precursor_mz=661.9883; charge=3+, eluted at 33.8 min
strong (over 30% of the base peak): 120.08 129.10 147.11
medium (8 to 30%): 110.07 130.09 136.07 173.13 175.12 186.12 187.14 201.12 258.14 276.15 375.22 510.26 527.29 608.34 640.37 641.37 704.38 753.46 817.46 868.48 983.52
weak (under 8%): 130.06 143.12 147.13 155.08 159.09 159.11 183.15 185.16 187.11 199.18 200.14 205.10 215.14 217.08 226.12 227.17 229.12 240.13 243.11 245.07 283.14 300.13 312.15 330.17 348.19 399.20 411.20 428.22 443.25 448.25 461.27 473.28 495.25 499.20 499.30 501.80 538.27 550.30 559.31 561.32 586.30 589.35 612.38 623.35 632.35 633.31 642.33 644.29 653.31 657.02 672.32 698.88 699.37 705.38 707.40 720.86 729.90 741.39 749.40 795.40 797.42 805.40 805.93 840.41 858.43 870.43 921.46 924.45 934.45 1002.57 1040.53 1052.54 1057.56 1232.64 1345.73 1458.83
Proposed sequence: KGYVIDEENDNVFINSK
Estimated probability: 99%
Elemental formula: C87H134N22O31
Calculated mass: 1982.9585 Da
Share of listed intensity explained: 33%
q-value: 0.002
Annotation:
mz,ion
120.08,imm F
129.10,y1-H2O
130.09,y1-NH3
136.07,imm Y
147.11,y1
186.12,b2
330.17,b6-NH3 2+
348.19,y3
448.25,b4
461.27,y4
608.34,y5
707.40,y6
805.40,b7
934.45,b8

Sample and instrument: Enzyme: trypsin. Acquisition details: instrument Orbitrap Exploris 480, fragmentation HCD.